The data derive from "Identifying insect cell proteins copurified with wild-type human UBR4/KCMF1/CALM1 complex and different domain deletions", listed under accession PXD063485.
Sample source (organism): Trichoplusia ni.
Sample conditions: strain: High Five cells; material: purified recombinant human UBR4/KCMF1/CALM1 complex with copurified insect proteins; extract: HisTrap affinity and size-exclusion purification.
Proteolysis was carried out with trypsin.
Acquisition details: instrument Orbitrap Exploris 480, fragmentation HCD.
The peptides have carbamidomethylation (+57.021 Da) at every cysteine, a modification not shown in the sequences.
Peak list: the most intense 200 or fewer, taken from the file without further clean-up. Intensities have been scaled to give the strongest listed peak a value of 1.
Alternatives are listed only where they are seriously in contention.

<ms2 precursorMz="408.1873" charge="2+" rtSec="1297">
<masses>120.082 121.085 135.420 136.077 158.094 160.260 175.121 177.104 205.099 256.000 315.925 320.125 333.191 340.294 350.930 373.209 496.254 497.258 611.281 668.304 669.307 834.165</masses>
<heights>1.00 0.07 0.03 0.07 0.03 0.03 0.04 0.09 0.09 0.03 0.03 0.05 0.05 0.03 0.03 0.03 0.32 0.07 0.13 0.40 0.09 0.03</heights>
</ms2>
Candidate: FGDYGTR
Reliability: 99%
Modified residues: none
Formula: C36H50N10O12
Calculated mass: 814.3610 Da
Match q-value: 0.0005
Organism: Trichoplusia ni
Precursor neutral mass: 814.360 Da
Residues whose order the peaks leave open: G5-T6
Labelled peaks: 120.082 imm(F) | 668.304 y6 | 496.254 y4 | 611.281 y5 | 205.099 b2 | 177.104 a2 | 669.307 y6 isotope | 497.258 y4 isotope | 121.085 imm(F) isotope | 136.077 imm(Y) | 333.191 y3 | 320.125 b3 | 175.121 y1 | 158.094 y1-NH3